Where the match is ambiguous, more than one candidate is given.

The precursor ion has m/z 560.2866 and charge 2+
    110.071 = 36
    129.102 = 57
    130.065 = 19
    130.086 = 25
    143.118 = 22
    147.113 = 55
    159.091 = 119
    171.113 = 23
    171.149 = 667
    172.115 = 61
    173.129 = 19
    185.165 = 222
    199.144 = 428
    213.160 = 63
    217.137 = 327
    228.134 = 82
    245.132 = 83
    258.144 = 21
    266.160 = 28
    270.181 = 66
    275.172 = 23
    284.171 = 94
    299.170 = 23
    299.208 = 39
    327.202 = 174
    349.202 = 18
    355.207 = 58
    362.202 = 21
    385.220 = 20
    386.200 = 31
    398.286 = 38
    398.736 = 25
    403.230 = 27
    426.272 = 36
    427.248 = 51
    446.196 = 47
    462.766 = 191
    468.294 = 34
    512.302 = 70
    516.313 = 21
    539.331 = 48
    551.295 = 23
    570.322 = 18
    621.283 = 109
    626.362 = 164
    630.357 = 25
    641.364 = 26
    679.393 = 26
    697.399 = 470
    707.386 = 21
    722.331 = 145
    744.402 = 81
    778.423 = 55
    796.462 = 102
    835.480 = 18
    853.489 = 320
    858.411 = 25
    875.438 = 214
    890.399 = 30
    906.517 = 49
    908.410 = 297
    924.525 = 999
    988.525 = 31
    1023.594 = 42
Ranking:
#1 MIMNNIQQK (highly likely)
PTMs: none
Elemental formula: C46H82N14O14S2
Monoisotopic mass: 1118.5576 Da
Mass error: +0.9 ppm
Measured neutral mass: 1118.559 Da
Residues the ladder does not order: none
Peaks accounted for:
    110.071 = 36 none
    129.102 = 57 y1-H2O
    130.065 = 19 none
    130.086 = 25 y1-NH3
    143.118 = 22 none
    147.113 = 55 y1
    159.091 = 119 none
    171.113 = 23 none
    171.149 = 667 none
    172.115 = 61 none
    173.129 = 19 none
    185.165 = 222 none
    199.144 = 428 none
    213.160 = 63 none
    217.137 = 327 a2
    228.134 = 82 none
    245.132 = 83 b2
    258.144 = 21 y2-NH3
    266.160 = 28 none
    270.181 = 66 none
    275.172 = 23 y2
    284.171 = 94 none
    299.170 = 23 none
    299.208 = 39 none
    327.202 = 174 none
    349.202 = 18 none
    355.207 = 58 none
    362.202 = 21 none
    385.220 = 20 y3-H2O
    386.200 = 31 y3-NH3
    398.286 = 38 none
    398.736 = 25 none
    403.230 = 27 y3
    426.272 = 36 none
    427.248 = 51 none
    446.196 = 47 none
    462.766 = 191 none
    468.294 = 34 none
    512.302 = 70 none
    516.313 = 21 y4
    539.331 = 48 none
    551.295 = 23 none
    570.322 = 18 none
    621.283 = 109 none
    626.362 = 164 none
    630.357 = 25 y5
    641.364 = 26 none
    679.393 = 26 none
    697.399 = 470 none
    707.386 = 21 none
    722.331 = 145 none
    744.402 = 81 y6
    778.423 = 55 none
    796.462 = 102 none
    835.480 = 18 none
    853.489 = 320 none
    858.411 = 25 y7-NH3
    875.438 = 214 y7
    890.399 = 30 none
    906.517 = 49 none
    908.410 = 297 none
    924.525 = 999 none
    988.525 = 31 y8
    1023.594 = 42 none

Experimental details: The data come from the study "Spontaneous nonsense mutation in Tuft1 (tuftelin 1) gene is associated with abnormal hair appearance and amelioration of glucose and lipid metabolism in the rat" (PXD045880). Sampled organism(s): Rattus norvegicus. The proteins were cleaved with trypsin. The instrument in this experiment was Orbitrap Exploris 480; ions were fragmented by HCD.